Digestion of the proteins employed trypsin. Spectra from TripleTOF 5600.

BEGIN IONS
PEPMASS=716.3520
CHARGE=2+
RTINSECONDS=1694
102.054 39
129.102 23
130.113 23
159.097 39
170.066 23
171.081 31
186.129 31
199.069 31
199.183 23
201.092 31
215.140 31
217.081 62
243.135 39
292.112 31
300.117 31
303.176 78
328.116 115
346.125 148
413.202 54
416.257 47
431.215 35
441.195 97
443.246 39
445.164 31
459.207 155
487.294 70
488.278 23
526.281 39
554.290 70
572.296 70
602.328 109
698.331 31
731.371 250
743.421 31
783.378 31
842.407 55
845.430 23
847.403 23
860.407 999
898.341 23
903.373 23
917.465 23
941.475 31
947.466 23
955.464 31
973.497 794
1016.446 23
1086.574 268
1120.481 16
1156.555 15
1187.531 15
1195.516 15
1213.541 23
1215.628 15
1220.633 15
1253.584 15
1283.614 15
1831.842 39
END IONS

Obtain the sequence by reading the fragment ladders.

Charge 2+ and m/z 716.3520 put the neutral mass of the precursor at 1430.689 Da.

y ladder, starting at 19.018 for water plus a proton, read from the C-terminus:
y? 303.176: +284.158 = possibly Q + R (order not shown)
y? 416.257: +113.081 = L/I
y? 487.294: +71.037 = A
y? 602.328: +115.034 = D
y? 731.371: +129.043 = E
y? 860.407: +129.036 = E
y? 973.497: +113.090 = L/I
y? 1086.574: +113.077 = L/I
y? 1215.628: +129.054 = E
From the final y ion to the whole peptide (MH+): 216.07 = possibly D + T, or E + S (order not shown)

The b series is read from the N-terminus and starts from a proton (1.007):
b2 217.081: +216.074 = possibly D + T, or E + S (order not shown)
b3 346.125: +129.044 = E
b4 459.207: +113.082 = L/I
b5 572.296: +113.089 = L/I
b? 1016.446: +444.150 = a gap that this step does not resolve

Sequence with mass gaps: <216.074>ELLEEDAL<284.158>. Each L may be isoleucine.

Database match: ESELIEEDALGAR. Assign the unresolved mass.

216.074 = ES (calculated 216.075)
284.158 = GAR (calculated 284.160)
The peptide's calculated mass is 1430.689 Da.

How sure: 99%
Assigned peaks: 303.18: y3; 416.26: y4; 487.29: y5; 602.33: y6; 731.37: y7; 860.41: y8; 973.50: y9; 1086.57: y10; 1215.63: y11; 217.08: b2; 346.13: b3; 459.21: b4; 572.30: b5; 1016.45: b9; 842.41: y8-H2O; 199.07: b2-H2O; 328.12: b3-H2O; 441.20: b4-H2O; 554.29: b5-H2O; 102.05: a1; 431.22: a4; 215.14: internal EL-CO; 243.14: internal EL